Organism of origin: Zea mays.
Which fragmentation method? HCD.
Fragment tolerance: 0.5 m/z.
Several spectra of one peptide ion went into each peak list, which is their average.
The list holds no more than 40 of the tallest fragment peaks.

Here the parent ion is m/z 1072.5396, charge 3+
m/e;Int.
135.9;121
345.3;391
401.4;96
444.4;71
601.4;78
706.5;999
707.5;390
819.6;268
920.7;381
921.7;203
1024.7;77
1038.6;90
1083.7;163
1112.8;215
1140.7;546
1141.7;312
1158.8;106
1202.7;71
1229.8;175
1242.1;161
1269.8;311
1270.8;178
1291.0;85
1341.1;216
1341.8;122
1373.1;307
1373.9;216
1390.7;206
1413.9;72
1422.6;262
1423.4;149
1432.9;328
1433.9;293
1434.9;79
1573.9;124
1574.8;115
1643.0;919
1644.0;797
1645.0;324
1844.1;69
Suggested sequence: TTGIVM[Oxidation]DSGDGVSHTVPIYEGYTLPHAILR, probability 90%
Elemental formula: C142H223N37O46S | Protein match: Actin-1 (ACT1, P02582) | Residues: 148-177 | Protein's organism: Zea mays
Marked peaks: 401.4 [y3] | 706.5 [y6] | 819.6 [y7] | 920.7 [y8] | 1083.7 [y9] | 1140.7 [y10] | 1269.8 [y11] | 1432.9 [y12] | 1643.0 [y14] | 1242.1 [y23²⁺] | 1422.6 [y26²⁺] | 1573.9 [b16] | 1038.6 [b20²⁺] | 1291.0 [y24-NH3²⁺] | 601.4 [b6-H2O] | 345.3 [a4] | 444.4 [a5] | 1373.1 [y25²⁺ or b26²⁺] | 707.5 [y6+i] | 921.7 [y8+i] | 1141.7 [y10+i] | 1270.8 [y11+i] | 1433.9 [y12+i] | 1574.8 [b16+i] | 1644.0 [y14+i]